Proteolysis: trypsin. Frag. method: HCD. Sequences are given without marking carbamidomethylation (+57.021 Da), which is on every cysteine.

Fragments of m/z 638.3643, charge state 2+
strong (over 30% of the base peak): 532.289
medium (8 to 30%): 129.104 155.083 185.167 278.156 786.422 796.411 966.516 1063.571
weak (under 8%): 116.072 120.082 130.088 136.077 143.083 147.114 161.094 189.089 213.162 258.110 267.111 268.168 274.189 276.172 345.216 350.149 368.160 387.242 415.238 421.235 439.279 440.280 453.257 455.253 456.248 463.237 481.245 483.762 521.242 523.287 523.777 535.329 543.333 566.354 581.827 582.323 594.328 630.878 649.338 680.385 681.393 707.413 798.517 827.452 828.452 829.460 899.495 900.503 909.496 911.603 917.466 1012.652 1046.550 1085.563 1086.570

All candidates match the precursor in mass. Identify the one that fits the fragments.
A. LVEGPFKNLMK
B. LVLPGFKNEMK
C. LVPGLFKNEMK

Final answer: C, LVPGLFKNEMK.

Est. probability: 0.99
Ions assigned:
120.082	imm. F
129.104	y(1)-H2O
130.088	y(1)-NH3
147.114	y(1)
155.083	int. PG
185.167	a(2)
213.162	b(2)
268.168	int. PGL
276.172	int. FK
278.156	y(2)
415.238	int. PGLF
455.253	y(7)++
483.762	y(8)++
521.242	y(4)
523.287	y(9)-H2O++
523.777	y(9)-NH3++
532.289	y(9)++
543.333	int. PGLFK
581.827	y(10)++
582.323	y(10)++ isotope
649.338	y(5)
796.411	y(6)
909.496	y(7)
966.516	y(8)
1046.550	y(9)-NH3
1063.571	y(9)